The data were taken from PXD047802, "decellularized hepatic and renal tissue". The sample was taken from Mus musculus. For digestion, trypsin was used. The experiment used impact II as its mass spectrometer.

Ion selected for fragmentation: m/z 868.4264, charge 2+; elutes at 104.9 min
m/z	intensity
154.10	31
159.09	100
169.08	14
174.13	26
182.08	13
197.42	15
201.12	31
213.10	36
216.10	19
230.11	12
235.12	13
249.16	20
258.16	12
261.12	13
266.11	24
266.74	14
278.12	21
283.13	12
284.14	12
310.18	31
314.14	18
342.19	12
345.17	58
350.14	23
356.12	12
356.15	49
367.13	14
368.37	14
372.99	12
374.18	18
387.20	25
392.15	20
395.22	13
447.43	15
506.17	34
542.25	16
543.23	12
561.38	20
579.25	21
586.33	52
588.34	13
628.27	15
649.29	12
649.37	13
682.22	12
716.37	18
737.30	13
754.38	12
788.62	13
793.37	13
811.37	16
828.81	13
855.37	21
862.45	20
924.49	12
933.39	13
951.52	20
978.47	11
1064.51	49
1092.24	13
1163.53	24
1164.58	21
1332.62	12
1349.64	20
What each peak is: 310.18 [y2 +YK], 586.33 [y4 +YL], 862.45 [y6 +FE], 1064.51 [y8 +SD], 1349.64 [y10 +WV], 201.12 [b2 +SL], 387.20 [b3 +W], 1332.62 [y10-NH3], 392.15 [int DFE], 159.09 [imm W]
Peptide matches:
1) SLWWVSDFEYLYK, probability 98%
Modified residues: none
Chemical formula: C87H114N16O22
Precursor error: +5.1 ppm
Intensity explained: 27%
Backbone bonds with an ion: 6 of 12
Protein's organism: Mus musculus
Measured neutral mass: 1734.838 Da
Specificity: one end was not made by the enzyme